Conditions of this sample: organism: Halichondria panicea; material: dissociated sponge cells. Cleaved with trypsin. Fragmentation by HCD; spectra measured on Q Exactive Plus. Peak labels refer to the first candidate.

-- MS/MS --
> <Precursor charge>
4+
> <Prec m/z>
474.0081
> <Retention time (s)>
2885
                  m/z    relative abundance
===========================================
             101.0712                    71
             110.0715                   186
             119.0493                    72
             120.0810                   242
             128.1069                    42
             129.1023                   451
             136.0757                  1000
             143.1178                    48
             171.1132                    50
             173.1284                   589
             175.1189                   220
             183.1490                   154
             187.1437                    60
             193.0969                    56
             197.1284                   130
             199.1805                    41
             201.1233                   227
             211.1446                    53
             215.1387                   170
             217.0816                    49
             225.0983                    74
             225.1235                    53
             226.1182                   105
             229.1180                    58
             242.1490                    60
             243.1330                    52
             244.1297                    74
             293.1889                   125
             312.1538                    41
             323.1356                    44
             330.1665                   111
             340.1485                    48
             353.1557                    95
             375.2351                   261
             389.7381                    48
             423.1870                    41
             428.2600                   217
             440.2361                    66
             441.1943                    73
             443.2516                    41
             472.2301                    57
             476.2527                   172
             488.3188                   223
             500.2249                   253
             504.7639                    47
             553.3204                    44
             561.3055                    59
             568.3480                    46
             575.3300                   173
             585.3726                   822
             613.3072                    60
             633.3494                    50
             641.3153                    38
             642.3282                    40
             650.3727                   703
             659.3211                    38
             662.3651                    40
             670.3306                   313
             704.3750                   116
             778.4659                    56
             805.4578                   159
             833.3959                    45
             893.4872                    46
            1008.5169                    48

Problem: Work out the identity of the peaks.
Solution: 175.12 y1 +R, 440.24 y3 +QH, 553.32 y4 +I, 650.37 y5 +P, 778.47 y6 +K, 389.74 y6^2, 893.49 y7 +D, 1008.52 y8 +D, 504.76 y8^2, 561.31 y9^2 +L, 201.12 b2 +TV, 330.17 b3 +E, 443.25 b4 +L, 659.32 b6 +DT, 633.35 y5-NH3, 312.15 b3-H2O, 641.32 b6-H2O, 173.13 a2, 101.07 Q immonium, 110.07 H immonium

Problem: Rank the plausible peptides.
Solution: TVELDTLLDDKPIQHR (firm, 99%)